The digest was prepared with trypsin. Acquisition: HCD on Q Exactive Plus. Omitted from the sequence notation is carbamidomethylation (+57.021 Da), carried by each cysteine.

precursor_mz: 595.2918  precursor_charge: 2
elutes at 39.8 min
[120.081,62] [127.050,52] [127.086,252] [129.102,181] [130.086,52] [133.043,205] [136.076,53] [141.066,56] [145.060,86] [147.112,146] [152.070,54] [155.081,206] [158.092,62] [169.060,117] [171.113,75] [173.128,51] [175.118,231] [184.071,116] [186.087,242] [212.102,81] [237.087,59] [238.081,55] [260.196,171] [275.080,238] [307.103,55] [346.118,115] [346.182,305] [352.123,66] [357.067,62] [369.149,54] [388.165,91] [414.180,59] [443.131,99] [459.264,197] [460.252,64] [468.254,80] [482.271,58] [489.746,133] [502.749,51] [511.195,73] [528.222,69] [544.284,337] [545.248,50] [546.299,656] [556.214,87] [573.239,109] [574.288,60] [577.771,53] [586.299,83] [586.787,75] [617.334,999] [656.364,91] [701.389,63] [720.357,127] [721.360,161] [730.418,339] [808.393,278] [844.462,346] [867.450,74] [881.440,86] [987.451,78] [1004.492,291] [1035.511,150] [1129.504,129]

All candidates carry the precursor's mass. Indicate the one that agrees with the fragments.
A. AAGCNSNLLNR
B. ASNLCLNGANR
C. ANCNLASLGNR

The peptide is ANCNLASLGNR (C).

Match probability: 0.99
Matched peaks: 133.043 immonium C(cam), 158.092 a2, 169.060 b2-NH3, 171.113 internal LG, 175.118 y1, 186.087 b2, 275.080 internal NC, 346.118 b3, 346.182 y3, 388.165 internal CNL, 443.131 b4-NH3, 459.264 y4, 502.749 y9^2, 545.248 a5, 546.299 y5, 556.214 b5-NH3, 573.239 b5, 617.334 y6, 730.418 y7, 844.462 y8, 1004.492 y9